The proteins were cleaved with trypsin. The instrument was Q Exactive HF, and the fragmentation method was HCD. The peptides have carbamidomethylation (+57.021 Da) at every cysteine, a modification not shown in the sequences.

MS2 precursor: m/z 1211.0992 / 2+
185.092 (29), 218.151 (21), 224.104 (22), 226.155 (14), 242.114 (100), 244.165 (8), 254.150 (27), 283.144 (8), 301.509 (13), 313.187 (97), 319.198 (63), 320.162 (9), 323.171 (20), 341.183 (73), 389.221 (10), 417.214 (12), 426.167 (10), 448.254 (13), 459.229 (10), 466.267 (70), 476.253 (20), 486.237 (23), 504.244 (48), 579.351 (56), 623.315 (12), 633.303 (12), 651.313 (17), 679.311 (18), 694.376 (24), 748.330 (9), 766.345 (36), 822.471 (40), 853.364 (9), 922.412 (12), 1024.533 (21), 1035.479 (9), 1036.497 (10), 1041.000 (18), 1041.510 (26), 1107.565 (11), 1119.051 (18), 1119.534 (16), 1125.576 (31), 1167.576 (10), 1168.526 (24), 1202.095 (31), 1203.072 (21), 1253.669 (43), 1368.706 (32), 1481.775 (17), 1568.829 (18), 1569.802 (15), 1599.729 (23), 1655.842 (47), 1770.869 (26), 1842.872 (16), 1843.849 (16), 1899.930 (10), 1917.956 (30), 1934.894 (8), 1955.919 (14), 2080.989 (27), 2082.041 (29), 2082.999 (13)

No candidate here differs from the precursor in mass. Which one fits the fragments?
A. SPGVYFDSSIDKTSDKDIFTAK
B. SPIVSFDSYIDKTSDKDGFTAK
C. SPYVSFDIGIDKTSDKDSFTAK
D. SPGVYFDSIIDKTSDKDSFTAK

Answer: A
How many b and y ions match? 30 for A, 7 for B, 7 for C and 19 for D.

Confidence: 99%
What each peak is: b2 (185.092) | y2 (218.151) | b3-H2O (224.104) | b3 (242.114) | int(PGV) (254.150) | a4 (313.187) | y3 (319.198) | int(GVY) (320.162) | b4-H2O (323.171) | b4 (341.183) | int(PGVY) (417.214) | int(YFD) (426.167) | y4-H2O (448.254) | y4 (466.267) | a5 (476.253) | b5-H2O (486.237) | b5 (504.244) | y5 (579.351) | a6 (623.315) | b6-H2O (633.303) | b6 (651.313) | int(PGVYFD) (679.311) | y6 (694.376) | b7-H2O (748.330) | b7 (766.345) | y7 (822.471) | b8 (853.364) | y9 (1024.533) | b10-H2O (1035.479) | y18++ (1041.000) | y18++ 13C (1041.510) | y10-H2O (1107.565) | y20++ (1119.051) | y10 (1125.576) | y21++ (1167.576) | b11 (1168.526) | parent-H2O++ (1202.095) | y11 (1253.669) | y12 (1368.706) | y13 (1481.775) | y14 (1568.829) | b15 (1599.729) | y15 (1655.842) | y16 (1770.869) | b17 (1842.872) | y17-H2O (1899.930) | y17 (1917.956) | b18 (1955.919) | y18 (2080.989)